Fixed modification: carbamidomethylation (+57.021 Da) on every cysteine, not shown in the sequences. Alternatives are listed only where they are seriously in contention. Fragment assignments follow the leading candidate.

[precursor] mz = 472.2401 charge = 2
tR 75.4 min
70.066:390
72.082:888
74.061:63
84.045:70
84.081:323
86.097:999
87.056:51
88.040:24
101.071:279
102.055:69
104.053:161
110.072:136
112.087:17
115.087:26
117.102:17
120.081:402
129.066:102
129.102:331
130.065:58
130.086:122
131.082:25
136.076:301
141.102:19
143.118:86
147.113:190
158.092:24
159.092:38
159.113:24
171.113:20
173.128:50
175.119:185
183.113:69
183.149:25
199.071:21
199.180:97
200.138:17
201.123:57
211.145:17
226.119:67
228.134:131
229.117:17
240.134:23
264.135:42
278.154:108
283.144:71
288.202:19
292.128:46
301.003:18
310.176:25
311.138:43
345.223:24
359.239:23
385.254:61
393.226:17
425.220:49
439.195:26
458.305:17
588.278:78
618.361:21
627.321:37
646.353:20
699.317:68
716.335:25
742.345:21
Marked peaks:
y1	147.11
y2	278.15
y3	425.22
y4	588.28
y5	716.34
b2	129.07
b3	228.13
y1-H2O	129.10
y1-NH3	130.09
y5-NH3	699.32
a2	101.07
a3	200.14
int(AV-CO)	143.12
int(AV)	171.11
int(QY-CO)	264.14
int(YF-CO)	283.14
int(QY)	292.13
int(YF)	311.14
int(QYF)	439.20
immonium V	72.08
immonium Q-NH3	84.05
immonium K-NH3	84.08
immonium M	104.05
immonium F	120.08
immonium Y	136.08
Interpretation: GAVQYFMK
Certainty: 99%
Modifications: none | Elemental formula: C44H66N10O11S | Theoretical neutral mass: 942.4633 Da | Error: +2.5 ppm | Explained intensity: 58% | Backbone bonds with an ion: 6 of 7 | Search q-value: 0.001 | Order not fixed by the main ion series: G1-A2

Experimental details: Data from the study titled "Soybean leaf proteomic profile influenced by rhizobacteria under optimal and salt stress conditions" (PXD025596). Organism of origin: Glycine max. Sample conditions: material: leaf; setting: growth chamber, vermiculite; time: 28 days after planting. Digestion: trypsin. Tandem mass spectra were obtained on Q Exactive HF.